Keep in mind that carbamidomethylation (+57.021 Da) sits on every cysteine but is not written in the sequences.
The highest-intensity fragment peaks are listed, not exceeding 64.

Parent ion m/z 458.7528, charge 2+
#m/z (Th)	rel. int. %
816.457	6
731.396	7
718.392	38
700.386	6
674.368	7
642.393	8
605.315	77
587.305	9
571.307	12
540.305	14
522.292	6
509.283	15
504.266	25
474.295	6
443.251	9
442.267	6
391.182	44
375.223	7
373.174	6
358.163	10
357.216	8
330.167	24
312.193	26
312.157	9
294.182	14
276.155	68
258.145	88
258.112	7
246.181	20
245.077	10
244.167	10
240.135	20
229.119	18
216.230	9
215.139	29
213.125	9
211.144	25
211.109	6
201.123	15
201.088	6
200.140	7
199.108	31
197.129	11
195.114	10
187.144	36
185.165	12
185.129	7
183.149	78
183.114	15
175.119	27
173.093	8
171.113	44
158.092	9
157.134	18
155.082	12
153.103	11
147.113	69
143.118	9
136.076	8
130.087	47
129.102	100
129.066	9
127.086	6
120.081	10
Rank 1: TPITLDEK
Probability: 99%
Modified residues: none
Molecular formula: C40H69N9O15
Error: -0.3 ppm
Share of listed intensity explained: 74%
Cleavages seen: 6 of 7
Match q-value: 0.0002
Protein's organism: Proteus mirabilis
Matched peaks:
y1-H2O: 129.10
y2-H2O: 258.15
int PI-CO: 183.15
y5: 605.32
y1: 147.11
y2: 276.16
y1-NH3: 130.09
a2: 171.11
y3: 391.18
y6: 718.39
int IT-CO: 187.14
b2: 199.11
int IT: 215.14
b3: 312.19
int PI: 211.14
y4: 504.27
int TLD: 330.17
int LD: 229.12
int LD-CO: 201.12
int PITLD: 540.31
b3-H2O: 294.18
int IT-H2O: 197.13
int LDE: 358.16
int DE: 245.08
y5-H2O: 587.31
int ITLD: 443.25
int TLD-H2O: 312.16
y6-H2O: 700.39
y3-H2O: 373.17
Looks chimeric with: KALEEAGAEVEVK (3+), giving b2 200.14, y2 246.18, y3 375.22, b4 442.27, y4 474.30, b5 571.31, y6 674.37, y7 731.40

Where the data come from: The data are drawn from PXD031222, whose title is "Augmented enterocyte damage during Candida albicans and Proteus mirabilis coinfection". Species listed for the study: Candida albicans and Proteus mirabilis HI4320. Experimental condition: strain: HI4320; medium: KBM cell culture medium; treatment: none (unconditioned medium); time: 5 h. Proteolysis: trypsin. Acquired on Q Exactive HF.